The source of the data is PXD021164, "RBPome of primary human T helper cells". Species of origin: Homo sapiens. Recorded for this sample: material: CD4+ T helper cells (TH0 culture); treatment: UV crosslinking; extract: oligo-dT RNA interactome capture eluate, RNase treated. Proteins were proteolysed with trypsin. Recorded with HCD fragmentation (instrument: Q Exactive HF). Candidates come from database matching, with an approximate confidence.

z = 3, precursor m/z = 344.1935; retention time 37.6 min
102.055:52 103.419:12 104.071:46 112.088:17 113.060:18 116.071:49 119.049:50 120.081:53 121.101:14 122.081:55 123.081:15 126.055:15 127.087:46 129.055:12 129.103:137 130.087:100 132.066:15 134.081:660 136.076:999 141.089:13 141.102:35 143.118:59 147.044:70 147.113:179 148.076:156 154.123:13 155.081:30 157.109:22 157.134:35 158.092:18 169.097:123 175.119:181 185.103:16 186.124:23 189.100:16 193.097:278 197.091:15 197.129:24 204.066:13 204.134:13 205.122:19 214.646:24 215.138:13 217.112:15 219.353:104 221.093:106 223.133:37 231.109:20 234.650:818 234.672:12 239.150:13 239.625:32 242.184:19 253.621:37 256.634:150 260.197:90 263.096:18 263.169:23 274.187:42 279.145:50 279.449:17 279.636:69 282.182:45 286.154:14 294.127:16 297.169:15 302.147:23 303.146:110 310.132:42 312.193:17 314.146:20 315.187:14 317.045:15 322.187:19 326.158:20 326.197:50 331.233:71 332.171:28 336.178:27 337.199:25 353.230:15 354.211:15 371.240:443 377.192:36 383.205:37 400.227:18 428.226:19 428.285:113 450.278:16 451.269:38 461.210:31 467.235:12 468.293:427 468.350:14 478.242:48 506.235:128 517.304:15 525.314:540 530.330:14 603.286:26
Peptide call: [Carbamidomethyl]-YREPPALK (prob. 40%) or YRE[Carbamidomethyl]PPALK (prob. 25%)
Same sequence; the site is what is uncertain.
Marked peaks, assuming the first:
  102.055 immonium E
  112.088 immonium R-NH3
  129.103 y1-H2O
  130.087 y1-NH3
  136.076 immonium Y
  147.113 y1
  189.100 b2^2
  193.097 a1
  214.646 y4^2
  221.093 b1
  242.184 y2-H2O
  253.621 b3^2
  260.197 y2
  282.182 internal-PAL
  302.147 b4^2
  331.233 y3
  377.192 b2
  383.205 internal-REP
  428.285 y4
  478.242 a3
  506.235 b3
  603.286 b4